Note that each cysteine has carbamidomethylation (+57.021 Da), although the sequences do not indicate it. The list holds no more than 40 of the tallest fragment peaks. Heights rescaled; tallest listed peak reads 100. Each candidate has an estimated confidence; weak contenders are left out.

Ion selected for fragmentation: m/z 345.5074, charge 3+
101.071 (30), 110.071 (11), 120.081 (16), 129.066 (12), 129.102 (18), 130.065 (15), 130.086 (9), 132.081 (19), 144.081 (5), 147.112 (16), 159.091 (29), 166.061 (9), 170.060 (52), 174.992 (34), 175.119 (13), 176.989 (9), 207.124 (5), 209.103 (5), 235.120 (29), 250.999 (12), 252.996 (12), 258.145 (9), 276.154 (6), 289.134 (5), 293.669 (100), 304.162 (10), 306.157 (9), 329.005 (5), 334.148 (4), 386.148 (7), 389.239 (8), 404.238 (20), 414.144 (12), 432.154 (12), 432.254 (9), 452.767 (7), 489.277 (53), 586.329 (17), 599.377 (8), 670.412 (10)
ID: WFDPGKER
ID confidence: very strong
PTMs: none
Calculated monoisotopic mass: 1033.4981 Da
Backbone bonds with an ion: 5 of 7
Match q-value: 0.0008
Measured neutral mass: 1033.500 Da
Annotated peaks:
- 120.08: imm. F
- 159.09: imm. W
- 175.12: y1
- 293.67: y5^2+
- 304.16: y2
- 306.16: a2
- 432.25: y3
- 489.28: y4
- 586.33: y5

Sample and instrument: The enzyme used for digestion was trypsin. Fragmentation by HCD; spectra measured on Q Exactive HF.